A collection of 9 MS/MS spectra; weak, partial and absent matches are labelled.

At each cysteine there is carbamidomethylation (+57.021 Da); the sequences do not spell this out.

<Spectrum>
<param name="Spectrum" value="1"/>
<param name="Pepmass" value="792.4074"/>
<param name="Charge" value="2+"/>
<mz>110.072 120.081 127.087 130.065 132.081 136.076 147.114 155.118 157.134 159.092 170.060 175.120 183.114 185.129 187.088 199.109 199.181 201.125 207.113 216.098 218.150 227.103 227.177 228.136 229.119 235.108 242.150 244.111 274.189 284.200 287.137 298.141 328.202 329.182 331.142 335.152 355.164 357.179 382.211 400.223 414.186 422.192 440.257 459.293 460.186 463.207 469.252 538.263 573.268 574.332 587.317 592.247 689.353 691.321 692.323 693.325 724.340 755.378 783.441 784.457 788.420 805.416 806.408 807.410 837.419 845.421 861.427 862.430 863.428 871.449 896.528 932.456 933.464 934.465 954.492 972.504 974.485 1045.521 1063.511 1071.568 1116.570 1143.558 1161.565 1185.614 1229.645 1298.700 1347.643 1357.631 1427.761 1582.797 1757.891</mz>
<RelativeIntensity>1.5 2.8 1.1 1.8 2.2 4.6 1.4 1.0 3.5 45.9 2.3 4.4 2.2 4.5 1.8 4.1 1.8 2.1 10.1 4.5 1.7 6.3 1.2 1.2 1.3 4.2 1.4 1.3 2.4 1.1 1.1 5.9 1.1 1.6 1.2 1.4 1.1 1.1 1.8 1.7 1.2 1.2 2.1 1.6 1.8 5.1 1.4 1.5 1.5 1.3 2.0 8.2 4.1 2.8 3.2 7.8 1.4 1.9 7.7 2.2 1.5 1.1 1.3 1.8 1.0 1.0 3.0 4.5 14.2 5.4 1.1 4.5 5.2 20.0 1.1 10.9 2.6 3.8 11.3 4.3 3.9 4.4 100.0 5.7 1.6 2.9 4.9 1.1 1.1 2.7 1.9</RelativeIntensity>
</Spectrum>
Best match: LLGT(+27.99)CDIPVPTDVR
Chance of being right: 0.35
Other possibilities: none found
Interpreted peaks:
y1	175.12
a2	199.18
b2	227.18
y2	274.19
b3	284.20
y8-NH3^2	440.26
b5	573.27
y5	587.32
y7	783.44
y8	896.53

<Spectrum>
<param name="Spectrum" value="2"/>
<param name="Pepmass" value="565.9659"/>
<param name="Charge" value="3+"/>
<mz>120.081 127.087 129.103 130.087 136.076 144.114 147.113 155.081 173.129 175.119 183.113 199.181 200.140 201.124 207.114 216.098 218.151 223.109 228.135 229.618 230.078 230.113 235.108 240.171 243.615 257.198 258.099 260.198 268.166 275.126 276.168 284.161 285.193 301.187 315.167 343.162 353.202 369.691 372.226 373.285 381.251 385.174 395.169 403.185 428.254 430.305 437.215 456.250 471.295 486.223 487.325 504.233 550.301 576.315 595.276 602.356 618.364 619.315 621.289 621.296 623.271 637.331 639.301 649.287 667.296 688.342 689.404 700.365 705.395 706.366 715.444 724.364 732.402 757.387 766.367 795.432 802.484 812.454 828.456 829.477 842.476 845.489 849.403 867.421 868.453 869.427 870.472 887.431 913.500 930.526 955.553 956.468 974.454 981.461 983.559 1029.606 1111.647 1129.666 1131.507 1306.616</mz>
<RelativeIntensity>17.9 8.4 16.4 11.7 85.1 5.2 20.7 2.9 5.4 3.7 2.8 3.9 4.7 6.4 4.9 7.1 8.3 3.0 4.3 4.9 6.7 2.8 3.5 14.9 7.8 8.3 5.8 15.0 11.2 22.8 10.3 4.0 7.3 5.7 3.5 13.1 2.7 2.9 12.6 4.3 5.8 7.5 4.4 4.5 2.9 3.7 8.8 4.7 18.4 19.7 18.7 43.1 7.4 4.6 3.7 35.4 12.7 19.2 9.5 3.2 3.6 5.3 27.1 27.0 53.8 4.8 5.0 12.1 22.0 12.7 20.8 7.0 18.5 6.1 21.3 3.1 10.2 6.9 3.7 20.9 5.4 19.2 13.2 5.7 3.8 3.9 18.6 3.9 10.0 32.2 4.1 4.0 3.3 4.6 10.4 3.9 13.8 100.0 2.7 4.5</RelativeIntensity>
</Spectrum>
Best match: HHQTYVTNLN(+0.98)NLIK
Chance of being right: 0.95
Other possibilities: none found
Interpreted peaks:
y1-H2O	129.10
y1-NH3	130.09
imm. Y	136.08
y1	147.11
int(VT-CO)	173.13
int(VT-H2O)	183.11
int(NL-CO)	200.14
int(VT)	201.12
int(TN)	216.10
int(NL)	228.14
int(N(+0.98)N)	230.08
int(QT)	230.11
b4-H2O^2	243.62
y2	260.20
b2	275.13
int(VTN)	315.17
int(NLN(+0.98))	343.16
y3	373.29
b3-H2O	385.17
b3	403.19
int(VTNL)	428.25
int(LN(+0.98)NL)	456.25
b4-H2O	486.22
y4	487.33
b4	504.23
y5	602.36
a5	639.30
b5-H2O	649.29
b5	667.30
y6	715.44
b6	766.37
y7-NH3	812.45
y7	829.48
b7-H2O	849.40
b7	867.42
y8-NH3	913.50
y8	930.53
b8	981.46
y9	1029.61

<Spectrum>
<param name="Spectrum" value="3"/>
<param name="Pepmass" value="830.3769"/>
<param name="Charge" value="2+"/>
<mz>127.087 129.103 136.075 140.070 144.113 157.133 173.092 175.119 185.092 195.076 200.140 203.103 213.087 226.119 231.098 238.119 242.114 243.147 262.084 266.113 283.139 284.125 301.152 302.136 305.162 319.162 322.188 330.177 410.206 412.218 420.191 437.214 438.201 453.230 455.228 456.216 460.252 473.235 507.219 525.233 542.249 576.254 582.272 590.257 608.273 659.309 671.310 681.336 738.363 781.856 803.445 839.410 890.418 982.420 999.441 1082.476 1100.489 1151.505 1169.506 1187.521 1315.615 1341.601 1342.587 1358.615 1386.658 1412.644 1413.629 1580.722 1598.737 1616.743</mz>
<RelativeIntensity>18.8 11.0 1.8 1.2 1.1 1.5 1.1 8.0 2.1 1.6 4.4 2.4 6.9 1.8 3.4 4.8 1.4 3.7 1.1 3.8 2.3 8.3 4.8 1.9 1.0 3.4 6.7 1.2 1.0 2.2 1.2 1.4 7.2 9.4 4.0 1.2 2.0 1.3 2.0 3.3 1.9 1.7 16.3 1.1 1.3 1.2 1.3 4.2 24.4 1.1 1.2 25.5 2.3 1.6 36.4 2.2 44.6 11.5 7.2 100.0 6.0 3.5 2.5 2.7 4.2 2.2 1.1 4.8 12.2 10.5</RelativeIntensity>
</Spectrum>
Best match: ETAK(+43.01)STCTGVEMFR
Chance of being right: 0.90
Other possibilities: none found
Interpreted peaks:
int(TA)	173.09
y1	175.12
a2	203.10
b2-H2O	213.09
b2	231.10
int(AK(+43.01))	243.15
int(TC)	262.08
b3-H2O	284.13
b3	302.14
y2-NH3	305.16
y2	322.19
int(AK(+43.01)S)	330.18
y3	453.23
b4-H2O	455.23
b4	473.24
y4	582.27
y5	681.34
y6	738.36
y7	839.41
y8-NH3	982.42
y8	999.44
y9-H2O	1082.48
y9	1100.49
y10-H2O	1169.51
y10	1187.52
y11-NH3	1341.60
y11	1358.62
y12-NH3	1412.64

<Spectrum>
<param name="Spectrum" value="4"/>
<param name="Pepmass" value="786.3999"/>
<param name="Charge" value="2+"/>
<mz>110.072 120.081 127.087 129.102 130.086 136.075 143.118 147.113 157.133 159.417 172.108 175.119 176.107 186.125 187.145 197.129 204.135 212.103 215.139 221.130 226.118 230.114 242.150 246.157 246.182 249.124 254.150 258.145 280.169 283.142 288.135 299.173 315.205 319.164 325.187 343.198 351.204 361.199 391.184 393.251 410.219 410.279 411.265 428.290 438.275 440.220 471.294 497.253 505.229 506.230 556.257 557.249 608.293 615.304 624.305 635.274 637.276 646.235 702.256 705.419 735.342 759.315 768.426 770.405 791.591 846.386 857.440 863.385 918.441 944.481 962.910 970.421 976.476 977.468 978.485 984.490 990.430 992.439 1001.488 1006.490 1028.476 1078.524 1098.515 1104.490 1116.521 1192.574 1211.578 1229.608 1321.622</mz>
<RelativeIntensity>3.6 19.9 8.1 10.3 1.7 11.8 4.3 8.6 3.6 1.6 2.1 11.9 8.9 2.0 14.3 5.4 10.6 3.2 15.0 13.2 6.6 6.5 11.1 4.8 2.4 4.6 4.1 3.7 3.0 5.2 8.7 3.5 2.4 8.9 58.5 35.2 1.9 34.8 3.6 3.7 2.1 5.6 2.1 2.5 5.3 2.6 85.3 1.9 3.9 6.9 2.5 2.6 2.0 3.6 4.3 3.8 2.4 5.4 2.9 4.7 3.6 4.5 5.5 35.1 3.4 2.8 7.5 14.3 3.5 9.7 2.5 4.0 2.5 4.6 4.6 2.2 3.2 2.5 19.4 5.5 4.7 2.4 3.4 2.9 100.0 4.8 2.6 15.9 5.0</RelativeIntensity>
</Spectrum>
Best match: AGITIN(+0.98)GSSPSDPQVK
Chance of being right: 0.90
Other possibilities: none found
Interpreted peaks:
y1-H2O	129.10
y1-NH3	130.09
y1	147.11
int(IT-CO)	187.15
int(IT-H2O)	197.13
int(IT)	215.14
int(PQ)	226.12
b3	242.15
y2	246.18
a4	315.21
b4-H2O	325.19
b4	343.20
b5-H2O	438.28
y4	471.29
y12^2	615.30
y7	770.41
y8	857.44
y9	944.48
y10	1001.49
y11-H2O	1098.52
y11	1116.52
y12-H2O	1211.58
y12	1229.61

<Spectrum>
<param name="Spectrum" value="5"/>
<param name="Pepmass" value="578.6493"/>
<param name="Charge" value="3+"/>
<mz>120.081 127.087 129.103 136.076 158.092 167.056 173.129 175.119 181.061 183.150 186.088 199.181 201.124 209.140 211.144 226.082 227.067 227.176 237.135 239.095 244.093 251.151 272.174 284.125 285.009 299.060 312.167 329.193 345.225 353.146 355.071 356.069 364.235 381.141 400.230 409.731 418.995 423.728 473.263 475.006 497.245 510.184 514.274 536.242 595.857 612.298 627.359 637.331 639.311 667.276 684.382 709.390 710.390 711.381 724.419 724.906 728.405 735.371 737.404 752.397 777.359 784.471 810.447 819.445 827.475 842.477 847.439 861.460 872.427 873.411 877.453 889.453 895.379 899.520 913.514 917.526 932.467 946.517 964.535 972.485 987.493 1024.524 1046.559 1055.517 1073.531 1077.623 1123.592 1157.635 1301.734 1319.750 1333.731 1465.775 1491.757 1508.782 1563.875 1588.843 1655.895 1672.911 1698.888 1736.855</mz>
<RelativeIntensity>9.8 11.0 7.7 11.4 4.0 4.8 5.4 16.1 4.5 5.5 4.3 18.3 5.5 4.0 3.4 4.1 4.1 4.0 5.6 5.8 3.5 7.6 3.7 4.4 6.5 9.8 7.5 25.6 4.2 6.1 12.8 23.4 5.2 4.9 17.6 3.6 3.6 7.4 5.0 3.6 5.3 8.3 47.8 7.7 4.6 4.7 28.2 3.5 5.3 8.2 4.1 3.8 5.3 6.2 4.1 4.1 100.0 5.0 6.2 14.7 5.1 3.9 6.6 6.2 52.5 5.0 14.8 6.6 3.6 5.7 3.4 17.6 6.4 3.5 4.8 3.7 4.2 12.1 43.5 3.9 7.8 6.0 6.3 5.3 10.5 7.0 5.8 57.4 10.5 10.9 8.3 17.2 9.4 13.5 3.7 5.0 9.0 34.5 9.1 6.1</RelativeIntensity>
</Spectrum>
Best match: QDK(+43.01)ELLHVTLNAPGR
Chance of being right: 0.90
Other possibilities: none found
Interpreted peaks:
y1-NH3	158.09
int(VT-CO)	173.13
y1	175.12
int(NA)	186.09
int(LL-CO)	199.18
int(VT)	201.12
int(HV-CO)	209.14
b2-H2O	226.08
b2-NH3	227.07
int(LL)	227.18
int(HV)	237.14
b2	244.09
int(LH)	251.15
y3-NH3	312.17
y3	329.19
int(LLH)	364.24
y4	400.23
y5-NH3	497.25
y5	514.27
y11^2	595.86
y6	627.36
b5-H2O	639.31
y7-H2O	710.39
y7-NH3	711.38
y7	728.41
b6-H2O	752.40
y8-NH3	810.45
y8	827.48
b7-H2O	889.45
y9-H2O	946.52
y9	964.54
y10	1077.62
y12-H2O	1301.73
y12	1319.75
y14-NH3	1588.84

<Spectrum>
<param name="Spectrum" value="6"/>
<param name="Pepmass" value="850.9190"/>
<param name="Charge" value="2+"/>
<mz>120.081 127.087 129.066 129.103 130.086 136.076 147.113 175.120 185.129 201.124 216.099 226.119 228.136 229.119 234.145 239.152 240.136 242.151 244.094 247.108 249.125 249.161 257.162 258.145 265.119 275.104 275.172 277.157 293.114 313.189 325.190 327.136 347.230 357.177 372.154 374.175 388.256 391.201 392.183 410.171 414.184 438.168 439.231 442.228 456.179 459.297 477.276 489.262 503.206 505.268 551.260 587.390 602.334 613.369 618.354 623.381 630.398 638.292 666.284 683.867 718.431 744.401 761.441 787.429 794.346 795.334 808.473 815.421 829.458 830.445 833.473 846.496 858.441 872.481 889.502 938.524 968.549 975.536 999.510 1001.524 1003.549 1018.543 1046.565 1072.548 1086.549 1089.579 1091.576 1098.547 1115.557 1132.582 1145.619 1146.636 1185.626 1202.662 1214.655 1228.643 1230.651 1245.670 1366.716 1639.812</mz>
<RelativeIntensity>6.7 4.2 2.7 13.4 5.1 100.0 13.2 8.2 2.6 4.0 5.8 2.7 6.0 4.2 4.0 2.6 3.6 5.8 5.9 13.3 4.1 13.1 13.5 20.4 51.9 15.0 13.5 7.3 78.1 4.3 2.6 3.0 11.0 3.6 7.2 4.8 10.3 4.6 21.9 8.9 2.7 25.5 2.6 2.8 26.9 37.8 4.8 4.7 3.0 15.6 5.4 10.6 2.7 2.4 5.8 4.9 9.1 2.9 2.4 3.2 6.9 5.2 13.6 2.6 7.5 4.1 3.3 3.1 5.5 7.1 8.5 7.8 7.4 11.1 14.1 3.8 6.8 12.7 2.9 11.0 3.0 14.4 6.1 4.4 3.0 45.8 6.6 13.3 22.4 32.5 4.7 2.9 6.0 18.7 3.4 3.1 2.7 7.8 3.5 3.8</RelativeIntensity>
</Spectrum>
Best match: EYYLNEQMK(+43.01)AIQK
Chance of being right: 0.90
Other possibilities: none found
Interpreted peaks:
y1-H2O	129.10
y1-NH3	130.09
imm. Y	136.08
y1	147.11
int(AI)	185.13
int(NE-CO)	216.10
int(LN)	228.14
int(IQ)	242.15
int(NE)	244.09
int(YL-CO)	249.16
y2-H2O	257.16
y2-NH3	258.15
a2	265.12
b2-H2O	275.10
y2	275.17
int(YL)	277.16
b2	293.11
int(AIQ)	313.19
int(YY)	327.14
int(LNE)	357.18
int(NEQ)	372.15
y3	388.26
int(YLN)	391.20
b3-H2O	438.17
b3	456.18
y4	459.30
b4-H2O	551.26
y5-NH3	613.37
y5	630.40
b5-NH3	666.28
y6-NH3	744.40
y6	761.44
b6-H2O	794.35
b6-NH3	795.33
y7-NH3	872.48
y7	889.50
y8-NH3	1001.52
y8	1018.54
y9-NH3	1115.56
y9	1132.58
y10-NH3	1228.64
y10	1245.67

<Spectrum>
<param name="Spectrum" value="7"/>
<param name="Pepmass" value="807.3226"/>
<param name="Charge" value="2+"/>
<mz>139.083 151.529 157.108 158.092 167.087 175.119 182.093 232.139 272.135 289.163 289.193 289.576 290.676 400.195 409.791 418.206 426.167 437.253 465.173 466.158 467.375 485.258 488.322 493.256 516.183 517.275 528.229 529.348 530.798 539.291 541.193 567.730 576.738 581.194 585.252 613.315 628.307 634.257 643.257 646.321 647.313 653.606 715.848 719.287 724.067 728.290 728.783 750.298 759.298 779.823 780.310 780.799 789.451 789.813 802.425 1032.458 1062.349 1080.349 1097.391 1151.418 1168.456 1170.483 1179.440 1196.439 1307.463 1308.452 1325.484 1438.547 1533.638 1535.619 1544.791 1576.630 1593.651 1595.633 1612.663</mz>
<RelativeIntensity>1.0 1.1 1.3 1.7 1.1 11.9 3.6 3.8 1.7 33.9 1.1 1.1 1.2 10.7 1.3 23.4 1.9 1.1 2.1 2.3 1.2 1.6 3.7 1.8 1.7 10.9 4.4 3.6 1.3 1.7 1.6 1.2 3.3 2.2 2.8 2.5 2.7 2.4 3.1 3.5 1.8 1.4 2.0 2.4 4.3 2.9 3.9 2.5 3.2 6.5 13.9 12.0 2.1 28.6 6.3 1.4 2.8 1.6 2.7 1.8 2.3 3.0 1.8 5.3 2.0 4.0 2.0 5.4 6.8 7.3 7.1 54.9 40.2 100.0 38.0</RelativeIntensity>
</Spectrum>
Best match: QAEDDNDREVEGGR with an aluminium ion in place of three protons (+23.958 Da) (unlocalised)
Chance of being right: 0.90
Other possibilities: none found
Interpreted peaks:
y1-H2O	157.11
y1-NH3	158.09
y1	175.12
b2-H2O	182.09
y2	232.14
y3-NH3	272.14
y3	289.16
y4-H2O	400.20
y4	418.21
b4-H2O	426.17
y5	517.28
y10-H2O^2	576.74
y6-H2O	628.31
y11-H2O^2	634.26
y11^2	643.26
y6	646.32
y7	802.43
b9-NH3	1080.35
b9	1097.39
y10	1170.48
b10	1196.44
b11-H2O	1307.46
b11-NH3	1308.45
b11	1325.48

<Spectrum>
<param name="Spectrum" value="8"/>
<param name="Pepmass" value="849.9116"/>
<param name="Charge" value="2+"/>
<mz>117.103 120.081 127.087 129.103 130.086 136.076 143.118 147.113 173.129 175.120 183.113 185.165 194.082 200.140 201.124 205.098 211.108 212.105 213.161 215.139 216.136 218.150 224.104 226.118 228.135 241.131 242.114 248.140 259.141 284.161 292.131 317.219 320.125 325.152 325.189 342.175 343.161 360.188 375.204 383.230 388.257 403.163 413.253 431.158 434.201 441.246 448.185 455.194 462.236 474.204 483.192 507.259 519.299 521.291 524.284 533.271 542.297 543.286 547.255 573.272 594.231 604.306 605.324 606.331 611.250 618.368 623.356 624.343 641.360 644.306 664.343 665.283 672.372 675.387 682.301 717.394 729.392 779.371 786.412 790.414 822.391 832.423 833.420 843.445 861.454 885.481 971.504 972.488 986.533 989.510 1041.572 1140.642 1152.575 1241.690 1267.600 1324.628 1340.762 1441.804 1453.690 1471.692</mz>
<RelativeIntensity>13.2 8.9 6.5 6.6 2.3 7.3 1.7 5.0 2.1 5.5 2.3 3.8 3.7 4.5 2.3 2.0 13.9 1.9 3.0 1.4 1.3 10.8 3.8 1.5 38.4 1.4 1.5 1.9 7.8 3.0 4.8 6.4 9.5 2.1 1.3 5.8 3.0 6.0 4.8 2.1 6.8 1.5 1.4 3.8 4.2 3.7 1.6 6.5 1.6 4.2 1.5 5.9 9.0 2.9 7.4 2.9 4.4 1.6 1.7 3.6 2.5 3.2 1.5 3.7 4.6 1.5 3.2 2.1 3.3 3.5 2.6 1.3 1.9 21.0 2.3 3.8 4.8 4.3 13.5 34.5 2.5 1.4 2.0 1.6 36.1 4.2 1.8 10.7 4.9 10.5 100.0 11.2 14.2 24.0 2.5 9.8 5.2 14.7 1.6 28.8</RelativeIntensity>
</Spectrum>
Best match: VQFGDYQAN(+0.98)GVMAVAK
Chance of being right: 0.99
Other possibilities: none found
Interpreted peaks:
imm. F	120.08
y1-H2O	129.10
y1-NH3	130.09
imm. Y	136.08
y1	147.11
a2	200.14
y2-NH3	201.12
int(FG)	205.10
b2-NH3	211.11
y2	218.15
b2	228.14
int(YQ)	292.13
y3	317.22
int(FGD)	320.13
int(AN(+0.98)GV)	343.16
b3	375.20
y4	388.26
int(N(+0.98)GVM)	403.16
int(QFGD)	448.19
int(FGDY)	483.19
y5	519.30
b5	547.26
y6	618.37
y7	675.39
y8	790.41
y9	861.45
y10-NH3	972.49
y10	989.51
y11	1152.58
y12	1267.60
y13	1324.63
y14-H2O	1453.69
y14	1471.69

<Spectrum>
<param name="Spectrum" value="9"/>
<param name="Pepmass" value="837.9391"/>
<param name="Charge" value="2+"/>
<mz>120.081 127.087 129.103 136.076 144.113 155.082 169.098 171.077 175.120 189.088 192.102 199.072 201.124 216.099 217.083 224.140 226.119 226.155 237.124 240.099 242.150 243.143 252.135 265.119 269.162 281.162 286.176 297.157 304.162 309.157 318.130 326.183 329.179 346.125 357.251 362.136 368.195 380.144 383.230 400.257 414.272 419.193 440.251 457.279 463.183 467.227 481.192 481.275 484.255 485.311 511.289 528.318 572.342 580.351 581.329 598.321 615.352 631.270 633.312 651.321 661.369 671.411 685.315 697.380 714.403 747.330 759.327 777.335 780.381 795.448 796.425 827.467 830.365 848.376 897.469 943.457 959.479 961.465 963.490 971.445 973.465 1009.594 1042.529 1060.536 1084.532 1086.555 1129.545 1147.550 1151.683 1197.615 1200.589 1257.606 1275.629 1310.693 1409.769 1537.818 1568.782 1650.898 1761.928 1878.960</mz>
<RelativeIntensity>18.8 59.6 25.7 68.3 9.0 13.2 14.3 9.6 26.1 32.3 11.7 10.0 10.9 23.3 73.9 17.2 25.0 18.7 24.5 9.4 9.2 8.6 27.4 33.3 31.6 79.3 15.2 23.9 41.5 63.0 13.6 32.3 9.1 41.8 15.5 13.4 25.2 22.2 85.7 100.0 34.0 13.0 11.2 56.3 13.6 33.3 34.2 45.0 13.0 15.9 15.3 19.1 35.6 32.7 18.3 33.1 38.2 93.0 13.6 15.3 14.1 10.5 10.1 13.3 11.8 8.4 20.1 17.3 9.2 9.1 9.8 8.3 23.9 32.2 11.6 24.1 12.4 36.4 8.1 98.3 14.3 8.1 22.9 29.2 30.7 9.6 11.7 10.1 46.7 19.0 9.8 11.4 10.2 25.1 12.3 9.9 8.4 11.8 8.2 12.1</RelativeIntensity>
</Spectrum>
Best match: YTDTPAGAALVSAGPK(+43.01)L
Chance of being right: 0.90
Other possibilities: none found
Interpreted peaks:
imm. Y	136.08
int(SAG)	216.10
int(PAG)	226.12
a2	237.12
b2	265.12
y2-NH3	286.18
int(PAGA)	297.16
int(TDT)	318.13
int(GPK(+43.01))	326.18
b3-H2O	362.14
int(PAGAA)	368.20
b3	380.14
y3-NH3	383.23
y3	400.26
y4-NH3	440.25
y4	457.28
b4-H2O	463.18
b4	481.19
int(PAGAAL)	481.28
y5-NH3	511.29
y5	528.32
y6-NH3	598.32
y6	615.35
b6-H2O	631.27
y7-NH3	697.38
y7	714.40
b8-H2O	759.33
b8	777.34
b9-H2O	830.37
b9	848.38
b10-H2O	943.46
b10	961.47
b11-H2O	1042.53
b11	1060.54
b12-H2O	1129.55
b12	1147.55
b13-H2O	1200.59
b14-H2O	1257.61
b14	1275.63

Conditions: Species: Enterobacter cloacae. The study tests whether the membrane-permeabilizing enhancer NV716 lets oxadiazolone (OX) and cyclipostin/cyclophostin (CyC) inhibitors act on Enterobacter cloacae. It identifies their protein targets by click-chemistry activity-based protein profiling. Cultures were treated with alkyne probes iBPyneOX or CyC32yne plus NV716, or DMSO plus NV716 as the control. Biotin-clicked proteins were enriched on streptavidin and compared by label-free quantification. The digesting enzyme was trypsin. Acquisition instrument: Q Exactive Plus. The peak lists were processed by MaxQuant, which moves fragments of known charge to their 1+ m/z.